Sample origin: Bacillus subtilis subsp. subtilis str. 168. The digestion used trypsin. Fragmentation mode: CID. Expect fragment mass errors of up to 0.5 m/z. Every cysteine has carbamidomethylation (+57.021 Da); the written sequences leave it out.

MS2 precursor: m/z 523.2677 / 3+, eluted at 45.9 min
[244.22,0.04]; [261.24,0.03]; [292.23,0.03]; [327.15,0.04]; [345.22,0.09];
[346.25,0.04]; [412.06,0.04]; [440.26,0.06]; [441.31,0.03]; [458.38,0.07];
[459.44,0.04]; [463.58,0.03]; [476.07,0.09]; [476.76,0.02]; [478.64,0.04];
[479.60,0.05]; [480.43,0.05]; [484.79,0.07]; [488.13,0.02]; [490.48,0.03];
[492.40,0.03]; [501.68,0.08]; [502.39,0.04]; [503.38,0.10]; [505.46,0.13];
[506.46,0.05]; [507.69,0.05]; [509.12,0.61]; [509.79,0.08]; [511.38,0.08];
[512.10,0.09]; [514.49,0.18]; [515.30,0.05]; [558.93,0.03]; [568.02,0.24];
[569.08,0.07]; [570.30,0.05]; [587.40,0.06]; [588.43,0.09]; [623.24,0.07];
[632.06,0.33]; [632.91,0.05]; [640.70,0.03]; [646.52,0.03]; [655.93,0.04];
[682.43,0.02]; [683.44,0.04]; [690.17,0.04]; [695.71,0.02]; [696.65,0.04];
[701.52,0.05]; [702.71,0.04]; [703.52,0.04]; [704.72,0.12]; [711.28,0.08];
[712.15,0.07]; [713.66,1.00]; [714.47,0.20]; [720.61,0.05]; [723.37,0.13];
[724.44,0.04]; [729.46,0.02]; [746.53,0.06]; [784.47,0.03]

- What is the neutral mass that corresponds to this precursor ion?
  1566.781 Da, i.e. (m/z − 1.00728) × 3.

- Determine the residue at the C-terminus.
  Lysine (K).

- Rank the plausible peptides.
  [+43.0058]-VYQGRVVSDKMDK [0.85]

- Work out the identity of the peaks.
  y6: 723.37
y10++: 568.02
y11++: 632.06
y12++: 713.66
y12+++: 476.07
b6: 746.53
b10++: 588.43
b12++: 711.28
y4-H2O: 503.38
y6 13C: 724.44